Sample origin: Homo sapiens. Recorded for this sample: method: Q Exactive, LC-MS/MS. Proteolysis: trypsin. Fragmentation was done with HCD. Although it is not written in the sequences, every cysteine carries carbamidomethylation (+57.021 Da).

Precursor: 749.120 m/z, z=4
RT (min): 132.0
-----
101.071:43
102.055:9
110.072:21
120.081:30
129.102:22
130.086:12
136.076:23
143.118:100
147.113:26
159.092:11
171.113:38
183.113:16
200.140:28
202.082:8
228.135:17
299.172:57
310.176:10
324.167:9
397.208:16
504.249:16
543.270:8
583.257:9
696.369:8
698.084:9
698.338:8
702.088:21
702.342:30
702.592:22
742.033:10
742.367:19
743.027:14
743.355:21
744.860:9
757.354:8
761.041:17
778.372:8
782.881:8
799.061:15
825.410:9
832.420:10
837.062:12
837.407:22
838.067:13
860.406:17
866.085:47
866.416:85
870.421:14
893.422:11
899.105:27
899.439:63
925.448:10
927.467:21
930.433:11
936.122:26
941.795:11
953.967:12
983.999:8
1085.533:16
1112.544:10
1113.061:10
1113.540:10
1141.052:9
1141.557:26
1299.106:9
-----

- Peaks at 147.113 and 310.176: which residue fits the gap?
  The step is 163.063; tyrosine (Y) has residue mass 163.063 and matches it.

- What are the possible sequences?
  GIQVSNNGPCLGSRKPDQPYEWLSYK (confidence 99%)

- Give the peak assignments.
  143.118  a2
866.416  b23^3
899.439  y23^3 isotope
299.172  b3
866.085  y22^3
101.071  immonium Q
171.113  b2
200.140  int(QV-28)
899.105  y23^3
147.113  y1
136.076  immonium Y
129.102  y1-18
927.467  y15^2
742.367  y18^3 isotope
761.041  y19^3
228.135  int(QV)
1085.533  y8
397.208  y3
799.061  y20^3
130.086  y1-17
837.062  y21^3
941.795  y24^3
159.092  immonium W
310.176  y2
742.033  y18^3
1112.544  y18^2
102.055  immonium E
1299.106  b23^2
825.410  y6
744.860  prec-17^4
1141.052  y19^2
543.270  y8^2
696.369  y5
202.082  int(SN)
983.999  y16^2